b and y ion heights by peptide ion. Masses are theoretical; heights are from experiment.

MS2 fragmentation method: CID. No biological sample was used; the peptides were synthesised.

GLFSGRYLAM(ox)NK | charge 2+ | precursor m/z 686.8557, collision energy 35
261.156	17	y2
309.672	4	b6++
318.181	3	b3
391.203	6	b7++
405.213	5	b4
408.191	24	y3
447.745	2	b8++
462.235	4	b5
479.228	37	y4
483.264	3	b9++
484.753	4	y8++
528.269	21	y9++
556.781	7	b10++
592.312	14	y5
601.803	54	y10++
613.803	1	b11++
618.336	19	b6
658.345	11	y11++
755.376	9	y6
781.399	16	b7
894.483	100	b8
911.477	3	y7
965.520	78	b9
968.498	17	y8
1055.530	18	y9
1112.556	53	b10
1202.599	5	y10
1226.599	24	b11

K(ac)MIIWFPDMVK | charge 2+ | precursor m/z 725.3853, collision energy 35
246.181	1	y2
302.153	25	b2
357.704	1	b5++
377.222	3	y3
415.237	62	b3
492.249	2	y4
528.321	29	b4
589.301	40	y5
602.798	1	b9++
640.333	1	y10++
714.401	30	b5
736.370	57	y6
861.469	25	b6
922.449	100	y7
958.522	1	b7
1035.533	88	y8
1073.549	3	b8
1148.617	59	y9
1204.589	5	b9
1279.658	2	y10
1303.658	9	b10

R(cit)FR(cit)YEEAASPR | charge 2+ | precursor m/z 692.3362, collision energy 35
272.172	42	y2
305.161	8	b2
359.204	100	y3
430.241	29	y4
462.246	13	b3
501.278	31	y5
540.259	11	y9++
605.280	9	b10++
613.794	35	y10++
625.309	6	b4
630.321	27	y6
754.352	4	b5
759.363	36	y7
883.394	4	b6
922.427	90	y8
954.432	3	b7
1025.469	14	b8
1079.512	21	y9
1112.501	8	b9
1209.553	1	b10
1226.580	3	y10

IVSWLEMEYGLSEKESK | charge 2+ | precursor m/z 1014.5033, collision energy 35
300.192	2	b3
363.187	6	y3
486.271	15	b4
491.282	12	y4
520.767	4	y9++
585.288	2	y10++
599.355	25	b5
620.325	9	y5
650.808	2	y11++
707.357	38	y6
715.329	3	y12++
728.398	11	b6
771.871	6	y13++
820.441	20	y7
833.413	5	b14++
859.438	15	b7
864.911	41	y14++
877.463	66	y8
897.935	8	b15++
908.427	100	y15++
941.451	13	b16++
957.961	20	y16++
988.481	17	b8
1040.526	67	y9
1151.544	21	b9
1169.568	39	y10
1208.566	8	b10
1300.609	63	y11
1321.650	10	b11
1408.682	3	b12
1429.651	71	y12
1542.736	27	y13
1665.819	2	b14
1728.815	6	y14
1794.862	20	b15
1815.847	8	y15
1881.894	5	b16